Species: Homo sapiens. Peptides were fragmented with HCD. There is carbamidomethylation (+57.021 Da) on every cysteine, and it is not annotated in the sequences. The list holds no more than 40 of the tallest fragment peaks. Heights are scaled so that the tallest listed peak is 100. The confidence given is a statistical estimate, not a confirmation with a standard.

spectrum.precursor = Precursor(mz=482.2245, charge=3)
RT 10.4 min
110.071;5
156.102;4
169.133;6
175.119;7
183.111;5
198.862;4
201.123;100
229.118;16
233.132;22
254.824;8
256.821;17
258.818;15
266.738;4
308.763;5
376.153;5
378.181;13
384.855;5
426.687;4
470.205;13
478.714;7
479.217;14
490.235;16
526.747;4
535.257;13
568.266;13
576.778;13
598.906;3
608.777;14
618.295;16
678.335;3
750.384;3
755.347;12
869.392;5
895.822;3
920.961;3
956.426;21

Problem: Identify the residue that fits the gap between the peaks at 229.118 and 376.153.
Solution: With a residue mass of 147.035, methionine (M) with oxidation matches the gap of 147.035.

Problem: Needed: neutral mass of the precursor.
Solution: First m/z − 1.00728, then × 3: 1443.652 Da.

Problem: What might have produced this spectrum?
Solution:
  DIM[Oxidation]ISNHQNSNR (prob. 0.99)

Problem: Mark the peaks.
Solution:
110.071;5 immonium H
156.102;4 none
169.133;6 none
175.119;7 y1
183.111;5 none
198.862;4 none
201.123;100 a2
229.118;16 b2
233.132;22 none
254.824;8 none
256.821;17 none
258.818;15 none
266.738;4 none
308.763;5 none
376.153;5 b3
378.181;13 y6^2
384.855;5 none
426.687;4 y7-17^2
470.205;13 y8-17^2
478.714;7 y8^2
479.217;14 none
490.235;16 y4
526.747;4 y9-17^2
535.257;13 y9^2
568.266;13 none
576.778;13 y10-64^2
598.906;3 none
608.777;14 y10^2
618.295;16 y5
678.335;3 none
750.384;3 none
755.347;12 y6
869.392;5 y7
895.822;3 none
920.961;3 none
956.426;21 y8

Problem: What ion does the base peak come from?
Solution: What appears at m/z 201.123 is a2, namely the first 2 residues (DI), charge 1+, minus CO.

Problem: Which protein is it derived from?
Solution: Serum amyloid A-4 protein (SAA4, P35542), residues 41 to 52.